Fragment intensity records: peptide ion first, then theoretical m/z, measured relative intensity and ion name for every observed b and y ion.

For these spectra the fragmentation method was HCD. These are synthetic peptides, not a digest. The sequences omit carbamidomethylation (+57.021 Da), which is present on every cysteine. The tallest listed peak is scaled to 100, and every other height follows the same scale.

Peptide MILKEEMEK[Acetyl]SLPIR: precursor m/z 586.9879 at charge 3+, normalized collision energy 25
175.119 4 y1
193.132 5 y3 2+
245.132 21 b2
249.674 2 y4 2+
358.216 3 b3
378.242 12 y6 2+
385.256 52 y3
442.764 4 y7 2+
486.311 2 b4
498.340 16 y4
502.743 2 b8 2+
508.284 3 y8 2+
585.372 66 y5
587.796 11 b9 2+
615.353 2 b5
631.312 9 b10 2+
701.374 19 y11 2+
744.396 9 b6
755.477 20 y6
757.916 100 y12 2+
814.458 23 y13 2+
875.437 9 b7
884.520 6 y7
1004.479 12 b8
1015.560 2 y8
1174.585 2 b9
1261.617 3 b10
1273.646 3 y10

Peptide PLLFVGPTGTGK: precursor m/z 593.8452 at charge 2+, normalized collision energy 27
204.134 4 y2
211.144 99 b2
305.182 2 y3
324.228 60 b3
362.203 5 y4
432.235 2 y9 2+
463.251 1 y5
471.297 36 b4
488.777 3 y10 2+
560.304 21 y6
570.365 24 b5
617.325 100 y7
627.386 6 b6
716.394 67 y8
825.487 1 b8
863.462 82 y9
976.546 88 y10
983.556 1 b10
1089.630 13 y11

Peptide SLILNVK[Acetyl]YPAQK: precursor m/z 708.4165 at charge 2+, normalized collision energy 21
147.113 13 y1
201.123 32 b2
275.171 6 y2
314.207 73 b3
346.208 5 y3
427.292 27 b4
438.253 1 y7 2+
443.261 99 y4
495.274 9 y8 2+
541.334 14 b5
551.816 41 y9 2+
606.325 62 y5
608.358 45 y10 2+
640.403 29 b6
776.430 100 y6
810.508 22 b7
875.499 42 y7
973.572 33 b8
989.541 97 y8
1102.625 65 y9
1141.662 3 b10
1215.710 13 y10
1269.720 9 b11

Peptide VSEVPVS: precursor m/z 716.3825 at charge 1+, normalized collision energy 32
187.108 8 b2
205.118 4 y2
302.171 100 y3
316.150 40 b3
401.239 5 y4
415.219 9 b4
512.271 6 b5

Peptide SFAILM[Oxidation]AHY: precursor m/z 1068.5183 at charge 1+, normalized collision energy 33
235.108 15 b2
306.145 68 b3
319.140 100 y2
390.177 44 y3
419.229 45 b4
532.313 19 b5
537.213 30 y4
650.297 26 y5
679.348 10 b6
750.385 11 b7
763.381 6 y6
834.418 7 y7
887.444 16 b8

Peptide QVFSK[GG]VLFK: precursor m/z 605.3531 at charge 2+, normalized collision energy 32
147.113 35 y1
228.134 19 b2
294.181 55 y2
375.203 4 b3
407.265 27 y3
418.255 5 y6 2+
491.790 15 y7 2+
506.334 23 y4
748.472 23 y5
835.504 56 y6
982.572 100 y7
1081.641 7 y8

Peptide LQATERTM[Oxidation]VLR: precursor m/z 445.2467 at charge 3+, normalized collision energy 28
175.119 3 y1
242.150 14 b2
313.187 1 b3
396.231 3 y6 2+
460.753 3 y7 2+
511.277 15 y8 2+
546.795 100 y9 2+
610.824 30 y10 2+

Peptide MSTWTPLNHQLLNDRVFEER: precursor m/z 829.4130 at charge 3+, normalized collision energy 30
175.119 7 y1
219.080 3 b2
304.162 10 y2
320.127 3 b3
506.207 2 b4
645.844 2 y10 2+
709.873 2 y11 2+
778.402 5 y12 2+
835.442 10 y6
891.966 4 y14 2+
940.492 100 y15 2+
991.016 35 y16 2+
1084.056 13 y17 2+
1134.580 7 y18 2+
1178.096 5 y19 2+

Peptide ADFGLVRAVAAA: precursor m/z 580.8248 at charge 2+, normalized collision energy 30
161.092 69 y2
187.071 29 b2
232.129 23 y3
334.140 10 b3
380.211 9 b7 2+
391.161 17 b4
415.730 22 b8 2+
465.264 17 b9 2+
487.793 4 y10 2+
500.782 10 b10 2+
504.245 16 b5
558.336 37 y6
603.314 5 b6
657.404 83 y7
759.415 16 b7
770.488 30 y8
827.510 100 y9
830.452 40 b8
929.520 73 b9
974.578 32 y10
1000.557 88 b10
1071.595 12 b11
1089.605 5 y11

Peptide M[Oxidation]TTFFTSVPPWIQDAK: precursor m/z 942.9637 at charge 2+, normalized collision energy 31
147.113 2 y1
218.150 3 y2
249.090 29 b2
333.177 3 y3
350.138 7 b3
461.235 8 y4
497.206 4 b4
574.320 7 y5
644.275 3 b5
745.323 1 b6
760.399 2 y6
857.452 6 y7
954.504 100 y8
1053.573 6 y9
1140.605 6 y10
1241.652 7 y11
1388.721 4 y12

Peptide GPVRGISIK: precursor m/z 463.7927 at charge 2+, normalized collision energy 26
147.113 79 y1
155.081 3 b2
254.150 1 b3
260.197 15 y2
334.198 5 b7 2+
347.229 13 y3
390.740 3 b8 2+
410.251 6 b4
435.282 4 y8 2+
517.334 5 y5
580.357 19 b6
667.389 45 b7
673.436 3 y6
772.504 3 y7
780.473 100 b8